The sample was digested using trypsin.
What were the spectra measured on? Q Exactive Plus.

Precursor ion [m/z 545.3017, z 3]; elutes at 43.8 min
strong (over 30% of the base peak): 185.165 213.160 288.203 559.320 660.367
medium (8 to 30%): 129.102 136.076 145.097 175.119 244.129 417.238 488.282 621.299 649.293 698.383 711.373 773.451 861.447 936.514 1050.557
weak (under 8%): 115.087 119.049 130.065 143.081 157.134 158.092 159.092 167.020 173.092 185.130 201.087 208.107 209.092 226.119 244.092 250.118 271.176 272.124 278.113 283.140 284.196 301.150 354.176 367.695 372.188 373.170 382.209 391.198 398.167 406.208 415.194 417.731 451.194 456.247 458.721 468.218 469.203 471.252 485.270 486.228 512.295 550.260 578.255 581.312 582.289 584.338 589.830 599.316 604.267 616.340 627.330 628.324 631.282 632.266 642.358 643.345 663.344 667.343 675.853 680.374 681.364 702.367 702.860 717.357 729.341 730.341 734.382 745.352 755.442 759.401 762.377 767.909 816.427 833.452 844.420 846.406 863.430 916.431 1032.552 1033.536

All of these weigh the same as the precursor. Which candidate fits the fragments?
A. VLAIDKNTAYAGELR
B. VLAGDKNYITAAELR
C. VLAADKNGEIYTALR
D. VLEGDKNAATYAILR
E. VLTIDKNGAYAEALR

Option B.

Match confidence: 99%
What each peak is: 115.087 = internal AA-CO, 136.076 = immonium Y, 143.081 = internal AA, 145.097 = internal TA-CO, 157.134 = internal LA-CO, 158.092 = y1-NH3, 173.092 = internal TA, 175.119 = y1, 185.130 = internal LA, 185.165 = a2, 201.087 = internal AE, 213.160 = b2, 244.092 = internal AGD, 244.129 = internal DK, 250.118 = internal NY-CO, 271.176 = y2-NH3, 272.124 = internal AAE, 278.113 = internal NY, 284.196 = b3, 288.203 = y2, 301.150 = internal GDK, 372.188 = internal AGDK, 373.170 = internal TAAE, 391.198 = internal NYI, 406.208 = internal KNY, 415.194 = internal GDKN, 456.247 = b5, 471.252 = y4-NH3, 488.282 = y4, 559.320 = y5, 581.312 = y10-NH3²⁺, 584.338 = b6, 589.830 = y10²⁺, 642.358 = y6-H2O, 643.345 = y6-NH3, 660.367 = y6, 667.343 = y12-NH3²⁺, 675.853 = y12²⁺, 680.374 = b7-H2O, 698.383 = b7, 702.367 = y13-H2O²⁺, 702.860 = y13-NH3²⁺, 711.373 = y13²⁺, 755.442 = y7-H2O, 759.401 = y14-NH3²⁺, 767.909 = y14²⁺, 773.451 = y7, 833.452 = a8, 844.420 = b8-NH3, 861.447 = b8, 936.514 = y8, 1032.552 = y9-H2O, 1033.536 = y9-NH3, 1050.557 = y9